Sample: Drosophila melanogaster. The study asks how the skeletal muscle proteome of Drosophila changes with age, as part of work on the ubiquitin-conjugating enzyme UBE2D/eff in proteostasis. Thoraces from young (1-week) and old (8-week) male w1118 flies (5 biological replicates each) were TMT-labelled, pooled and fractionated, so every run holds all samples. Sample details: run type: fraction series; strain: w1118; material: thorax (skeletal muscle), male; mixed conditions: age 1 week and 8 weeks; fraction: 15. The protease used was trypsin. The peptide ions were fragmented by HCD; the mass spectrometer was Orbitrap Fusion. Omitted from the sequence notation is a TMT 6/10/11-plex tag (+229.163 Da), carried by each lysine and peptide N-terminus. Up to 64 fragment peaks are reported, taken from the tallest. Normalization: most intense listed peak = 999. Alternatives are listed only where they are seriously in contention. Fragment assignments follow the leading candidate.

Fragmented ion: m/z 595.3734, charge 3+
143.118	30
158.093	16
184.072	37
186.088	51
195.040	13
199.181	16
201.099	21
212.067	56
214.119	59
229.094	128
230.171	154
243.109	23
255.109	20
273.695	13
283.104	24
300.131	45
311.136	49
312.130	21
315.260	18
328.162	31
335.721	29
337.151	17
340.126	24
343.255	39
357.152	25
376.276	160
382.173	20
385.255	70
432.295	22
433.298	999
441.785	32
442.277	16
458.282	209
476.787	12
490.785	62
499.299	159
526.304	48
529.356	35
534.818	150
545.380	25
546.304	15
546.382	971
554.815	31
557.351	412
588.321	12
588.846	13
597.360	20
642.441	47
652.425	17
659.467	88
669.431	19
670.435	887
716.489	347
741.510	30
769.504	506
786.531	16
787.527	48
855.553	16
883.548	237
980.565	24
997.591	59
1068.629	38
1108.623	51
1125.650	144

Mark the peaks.
y1 = 376.276; y2 = 433.298; y3 = 546.382; y3++ = 273.695; y4 = 659.467; y5 = 716.489; y6 = 787.527; b1 = 343.255; b2 = 458.282; b3 = 557.351; b4 = 670.435; b5 = 769.504; b6 = 883.548; b7 = 997.591; b8 = 1068.629; b9 = 1125.650; y4-NH3 = 642.441; b4-H2O = 652.425; b7-NH3 = 980.565; b9-NH3 = 1108.623; a1 = 315.260; a3 = 529.356; a5 = 741.510; a6 = 855.553; NA-CO internal = 158.093; NA internal = 186.088; NN-CO internal = 201.099; VN internal = 214.119; NN internal = 229.094; NAG internal = 243.109; NNA internal = 300.131; VNN internal = 328.162; NNAG internal = 357.152; intact tag = 230.171

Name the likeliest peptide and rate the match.
IDVLVNNAGILGK
Posterior probability: 99%

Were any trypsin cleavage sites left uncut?
No missed sites.

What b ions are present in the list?
b1, b2, b3, b4, b5, b6, b7, b8 and b9.

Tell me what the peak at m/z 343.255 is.
The annotation at m/z 343.255 is b1, which stands for the first residue (I), charge 1+.